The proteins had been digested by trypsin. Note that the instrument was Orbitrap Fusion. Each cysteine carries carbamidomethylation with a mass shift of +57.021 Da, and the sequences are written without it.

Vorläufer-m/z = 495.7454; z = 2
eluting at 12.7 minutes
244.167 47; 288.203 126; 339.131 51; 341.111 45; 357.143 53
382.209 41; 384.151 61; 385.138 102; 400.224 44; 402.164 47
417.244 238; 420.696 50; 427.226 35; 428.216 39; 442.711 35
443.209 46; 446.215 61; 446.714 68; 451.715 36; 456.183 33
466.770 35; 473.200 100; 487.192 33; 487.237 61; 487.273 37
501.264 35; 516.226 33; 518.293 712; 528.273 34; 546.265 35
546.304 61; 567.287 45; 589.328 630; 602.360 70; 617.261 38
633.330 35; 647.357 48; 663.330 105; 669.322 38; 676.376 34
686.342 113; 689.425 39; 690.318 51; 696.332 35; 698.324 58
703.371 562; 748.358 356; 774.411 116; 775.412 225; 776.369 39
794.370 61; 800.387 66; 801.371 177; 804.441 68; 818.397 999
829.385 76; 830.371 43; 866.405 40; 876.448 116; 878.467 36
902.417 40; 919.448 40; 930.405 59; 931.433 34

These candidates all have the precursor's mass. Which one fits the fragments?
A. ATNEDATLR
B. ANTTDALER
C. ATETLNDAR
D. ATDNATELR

ATDNATELR, listed as D. The b and y ion matches total 3 for A, 2 for B, 2 for C and 9 for D.

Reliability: 99%
Fragment annotation:
288.20 y2
384.15 b4-H2O
385.14 b4-NH3
400.22 y3-NH3
402.16 b4
417.24 y3
451.72 y8-NH3^2+
473.20 b5
487.24 precursor-NH3^2+
501.26 y4-NH3
518.29 y4
589.33 y5
686.34 y6-NH3
703.37 y6
800.39 y7-H2O
801.37 y7-NH3
818.40 y7
902.42 y8-NH3
919.45 y8